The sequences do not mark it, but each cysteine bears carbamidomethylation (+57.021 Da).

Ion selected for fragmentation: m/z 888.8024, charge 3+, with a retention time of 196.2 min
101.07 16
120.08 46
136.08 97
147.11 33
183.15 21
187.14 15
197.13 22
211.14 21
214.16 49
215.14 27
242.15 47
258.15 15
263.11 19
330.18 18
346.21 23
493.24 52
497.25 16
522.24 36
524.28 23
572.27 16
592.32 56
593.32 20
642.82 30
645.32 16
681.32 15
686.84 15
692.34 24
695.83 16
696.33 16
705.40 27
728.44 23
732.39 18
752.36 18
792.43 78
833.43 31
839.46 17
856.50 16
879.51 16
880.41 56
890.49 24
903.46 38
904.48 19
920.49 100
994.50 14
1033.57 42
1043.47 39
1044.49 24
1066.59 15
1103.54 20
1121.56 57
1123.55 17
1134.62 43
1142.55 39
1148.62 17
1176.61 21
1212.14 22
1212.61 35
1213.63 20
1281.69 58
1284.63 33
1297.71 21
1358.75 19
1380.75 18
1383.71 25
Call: QLPPGVSNEAQYVFTIQSIVM(ox)AQK (90%)
Calculated mass: 2663.3629 Da
Matched intensity: 52%
Protein: AP-3 complex subunit delta-1 (AP3D1, O14617)
Protein positions: 993-1016
Species: Homo sapiens
Observed mass: 2663.385 Da
Marked peaks: y1 +K 147.11, y3 +AQ 346.21, y4 +M(ox) 493.24, y6 +IV 705.40, y7 +S 792.43, y8 +Q 920.49, y9 +I 1033.57, y10 +T 1134.62, y11 +F 1281.69, y12 +V 1380.75, b2 +QL 242.15, b11 1121.56, b12 +Y 1284.63, y2-NH3 258.15, y8-NH3 903.46, b11-H2O 1103.54, a1 101.07, a2 214.16, internal-LP-CO 183.15, internal-TI-CO 187.14, internal-TI-H2O 197.13, internal-LP 211.14, internal-TI 215.14, immonium F 120.08, immonium Y 136.08

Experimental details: Biological source: Homo sapiens. Sample details: material: prostate tissue, FFPE radical prostatectomy; extract: whole cell protein extract, FASP digest; method: super-SILAC spike-in, SAX fractionation, Q Exactive. The method of fragmentation was HCD.